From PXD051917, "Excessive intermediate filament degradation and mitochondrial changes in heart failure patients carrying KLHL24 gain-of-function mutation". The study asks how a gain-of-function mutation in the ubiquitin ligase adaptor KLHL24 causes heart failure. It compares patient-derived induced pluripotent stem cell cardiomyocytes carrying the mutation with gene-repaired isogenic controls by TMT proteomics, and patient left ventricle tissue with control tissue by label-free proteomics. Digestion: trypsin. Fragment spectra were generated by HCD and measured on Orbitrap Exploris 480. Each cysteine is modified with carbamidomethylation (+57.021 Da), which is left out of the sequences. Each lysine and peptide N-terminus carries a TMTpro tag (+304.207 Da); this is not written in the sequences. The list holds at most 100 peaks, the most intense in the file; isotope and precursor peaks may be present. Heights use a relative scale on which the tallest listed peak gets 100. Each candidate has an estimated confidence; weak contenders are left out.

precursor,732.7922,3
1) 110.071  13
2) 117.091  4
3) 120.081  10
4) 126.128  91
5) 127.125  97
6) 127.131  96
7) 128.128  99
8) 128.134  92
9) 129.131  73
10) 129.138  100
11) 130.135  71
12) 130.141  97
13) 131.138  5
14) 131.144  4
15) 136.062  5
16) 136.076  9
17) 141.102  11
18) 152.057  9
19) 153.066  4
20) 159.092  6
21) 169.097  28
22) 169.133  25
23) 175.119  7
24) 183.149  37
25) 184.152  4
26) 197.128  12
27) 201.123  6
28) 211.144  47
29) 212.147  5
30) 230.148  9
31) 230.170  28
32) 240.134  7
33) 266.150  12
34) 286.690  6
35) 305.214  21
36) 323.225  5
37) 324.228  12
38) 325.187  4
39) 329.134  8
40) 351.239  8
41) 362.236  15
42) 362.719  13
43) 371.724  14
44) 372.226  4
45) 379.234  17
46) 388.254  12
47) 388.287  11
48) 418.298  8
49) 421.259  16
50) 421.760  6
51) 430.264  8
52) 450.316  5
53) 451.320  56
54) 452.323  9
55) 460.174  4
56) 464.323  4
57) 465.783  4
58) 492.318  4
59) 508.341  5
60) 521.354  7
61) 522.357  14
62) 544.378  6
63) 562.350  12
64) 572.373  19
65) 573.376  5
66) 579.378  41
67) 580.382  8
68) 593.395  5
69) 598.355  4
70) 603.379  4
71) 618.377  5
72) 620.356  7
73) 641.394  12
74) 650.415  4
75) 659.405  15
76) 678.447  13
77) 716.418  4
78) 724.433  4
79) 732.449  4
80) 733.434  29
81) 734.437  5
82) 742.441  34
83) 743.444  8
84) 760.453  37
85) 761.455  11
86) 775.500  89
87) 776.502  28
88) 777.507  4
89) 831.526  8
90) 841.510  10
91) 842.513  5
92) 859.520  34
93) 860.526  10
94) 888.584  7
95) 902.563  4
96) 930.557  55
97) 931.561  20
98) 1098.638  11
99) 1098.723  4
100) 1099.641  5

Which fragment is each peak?
* 451.320 = y1
* 579.378 = y2
* 678.447 = y3
* 775.500 = y4
* 388.254 = y4^2
* 888.584 = y5
* 1098.723 = y7
* 362.236 = b1
* 572.373 = b3
* 659.405 = b4
* 760.453 = b5
* 859.520 = b6
* 930.557 = b7
* 1098.638 = b9
* 562.350 = y2-17
* 641.394 = b4-18
* 742.441 = b5-18
* 841.510 = b6-18
* 544.378 = a3
* 831.526 = a6
* 902.563 = a7
* 141.102 = int. AP-28
* 169.097 = int. AP
* 169.133 = int. PV-28
* 183.149 = int. PL-28
* 197.128 = int. PV
* 201.123 = int. LS
* 211.144 = int. PL
* 240.134 = int. APA
* 266.150 = int. PAP
* 324.228 = int. PLL
* 325.187 = int. PVQ
* 379.234 = int. PAPL
* 492.318 = int. PAPLL
* 305.214 = cleaved tag
* 126.128 = tag reporter
* 127.125 = tag reporter
* 127.131 = tag reporter
* 128.128 = tag reporter
* 128.134 = tag reporter
* 129.131 = tag reporter
* 129.138 = tag reporter
* 130.135 = tag reporter
* 130.141 = tag reporter
* 131.138 = tag reporter
* 131.144 = tag reporter
* 184.152 = int. PL-28 13C
* 212.147 = int. PL 13C
* 452.323 = y1 13C
* 573.376 = b3 13C
* 580.382 = y2 13C
* 743.444 = b5-18 13C
* 761.455 = b5 13C
* 776.502 = y4 13C
* 777.507 = y4 13C2
* 842.513 = b6-18 13C
* 860.526 = b6 13C
* 931.561 = b7 13C
* 1099.641 = b9 13C

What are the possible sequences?
GPLSTVAPAPLLPVQK
Conf.: firm, 99%

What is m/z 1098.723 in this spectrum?
m/z 1098.723 is y7: the last 7 residues (PLLPVQK), charge 1+.

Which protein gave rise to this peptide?
Nascent polypeptide-associated complex subunit alpha, muscle-specific form (NACA, E9PAV3), residues 1728 to 1743.

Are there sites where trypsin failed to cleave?
None present.